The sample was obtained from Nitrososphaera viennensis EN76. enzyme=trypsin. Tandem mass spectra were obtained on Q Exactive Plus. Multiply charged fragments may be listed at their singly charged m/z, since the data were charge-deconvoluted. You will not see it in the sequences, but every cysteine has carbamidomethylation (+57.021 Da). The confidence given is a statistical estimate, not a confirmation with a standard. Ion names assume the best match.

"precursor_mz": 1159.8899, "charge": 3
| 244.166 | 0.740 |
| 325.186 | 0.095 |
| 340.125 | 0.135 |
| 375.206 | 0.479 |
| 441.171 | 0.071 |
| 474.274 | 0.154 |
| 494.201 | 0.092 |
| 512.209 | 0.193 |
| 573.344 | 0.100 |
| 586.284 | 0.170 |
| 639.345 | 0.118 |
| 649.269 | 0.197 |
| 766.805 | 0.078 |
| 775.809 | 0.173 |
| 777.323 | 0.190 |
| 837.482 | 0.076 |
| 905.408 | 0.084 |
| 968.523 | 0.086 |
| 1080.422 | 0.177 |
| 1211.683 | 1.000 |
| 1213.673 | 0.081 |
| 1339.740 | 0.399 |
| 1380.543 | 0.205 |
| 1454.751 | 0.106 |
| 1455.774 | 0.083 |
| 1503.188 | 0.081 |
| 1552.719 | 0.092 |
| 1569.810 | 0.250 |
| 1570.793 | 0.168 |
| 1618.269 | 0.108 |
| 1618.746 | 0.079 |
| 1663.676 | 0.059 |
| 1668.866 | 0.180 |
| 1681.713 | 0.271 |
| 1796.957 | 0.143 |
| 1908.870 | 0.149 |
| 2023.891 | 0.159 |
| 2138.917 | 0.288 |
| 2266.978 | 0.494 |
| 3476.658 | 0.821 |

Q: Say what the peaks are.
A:
- y2, 244.166
- y3, 375.206
- y4, 474.274
- y5, 573.344
- y11, 1211.683
- y13, 1339.740
- y14, 1454.751
- y15, 1569.810
- y16, 1668.866
- y17, 1796.957
- b3, 340.125
- b4, 441.171
- b5, 512.209
- b6, 649.269
- b7, 777.323
- b10, 1080.422
- b13, 1380.543
- b16, 1681.713
- b17++, 905.408
- b18, 1908.870
- b19, 2023.891
- b20, 2138.917
- b22, 2266.978
- y31-H2O++, 1618.269
- b5-H2O, 494.201
- b15-H2O++, 775.809
- b16-H2O, 1663.676
- int. PVQ, 325.186
- int. PVQTNV, 639.345

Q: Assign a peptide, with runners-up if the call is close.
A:
- SHDTAHQTSDANDSTIKVDDGAPVQTNVVVMPK (confident)

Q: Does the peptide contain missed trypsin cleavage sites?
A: 1 found, after K17.